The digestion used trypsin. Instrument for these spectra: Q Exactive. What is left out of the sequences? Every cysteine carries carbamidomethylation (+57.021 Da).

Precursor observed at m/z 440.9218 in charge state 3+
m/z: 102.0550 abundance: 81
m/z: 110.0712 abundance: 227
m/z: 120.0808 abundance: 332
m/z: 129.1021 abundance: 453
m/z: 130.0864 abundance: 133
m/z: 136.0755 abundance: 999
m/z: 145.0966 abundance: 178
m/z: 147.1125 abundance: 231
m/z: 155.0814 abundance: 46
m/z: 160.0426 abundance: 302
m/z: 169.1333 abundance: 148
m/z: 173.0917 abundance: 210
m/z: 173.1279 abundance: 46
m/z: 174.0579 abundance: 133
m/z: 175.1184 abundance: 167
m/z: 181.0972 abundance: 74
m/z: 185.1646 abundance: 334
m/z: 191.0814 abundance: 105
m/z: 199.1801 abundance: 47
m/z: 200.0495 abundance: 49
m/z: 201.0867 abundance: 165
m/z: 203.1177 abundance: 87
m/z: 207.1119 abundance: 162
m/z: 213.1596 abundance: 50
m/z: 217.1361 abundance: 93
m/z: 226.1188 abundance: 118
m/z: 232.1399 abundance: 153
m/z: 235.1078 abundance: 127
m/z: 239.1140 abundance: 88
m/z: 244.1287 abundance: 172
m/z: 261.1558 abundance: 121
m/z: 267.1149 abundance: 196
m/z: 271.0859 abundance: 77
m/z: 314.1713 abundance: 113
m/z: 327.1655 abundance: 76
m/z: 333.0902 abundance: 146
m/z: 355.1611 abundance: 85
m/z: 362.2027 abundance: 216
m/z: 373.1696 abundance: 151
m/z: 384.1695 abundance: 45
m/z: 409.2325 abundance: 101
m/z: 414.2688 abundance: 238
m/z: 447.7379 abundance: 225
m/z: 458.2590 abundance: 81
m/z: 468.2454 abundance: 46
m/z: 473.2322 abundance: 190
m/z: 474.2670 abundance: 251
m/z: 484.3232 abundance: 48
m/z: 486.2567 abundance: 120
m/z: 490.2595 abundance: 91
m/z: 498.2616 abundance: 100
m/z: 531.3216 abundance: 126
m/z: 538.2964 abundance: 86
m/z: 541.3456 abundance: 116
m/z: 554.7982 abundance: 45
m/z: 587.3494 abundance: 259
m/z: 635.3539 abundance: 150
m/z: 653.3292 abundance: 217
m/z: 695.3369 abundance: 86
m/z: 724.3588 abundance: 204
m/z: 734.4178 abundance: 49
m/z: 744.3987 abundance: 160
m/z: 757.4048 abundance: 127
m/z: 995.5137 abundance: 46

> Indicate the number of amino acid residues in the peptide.
Length: 12 residues.

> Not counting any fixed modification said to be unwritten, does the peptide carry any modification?
Negative.

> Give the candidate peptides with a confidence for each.
IVITHEDVPGLK
Estimated probability: 0.99

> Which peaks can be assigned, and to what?
E immonium 102.0550 | H immonium 110.0712 | y1-H2O 129.1021 | y1-NH3 130.0864 | y1 147.1125 | a2 185.1646 | b2 213.1596 | y4 414.2688 | y8(2+) 447.7379 | y9(2+) 498.2616 | y10(2+) 554.7982 | y7 757.4048 | y9 995.5137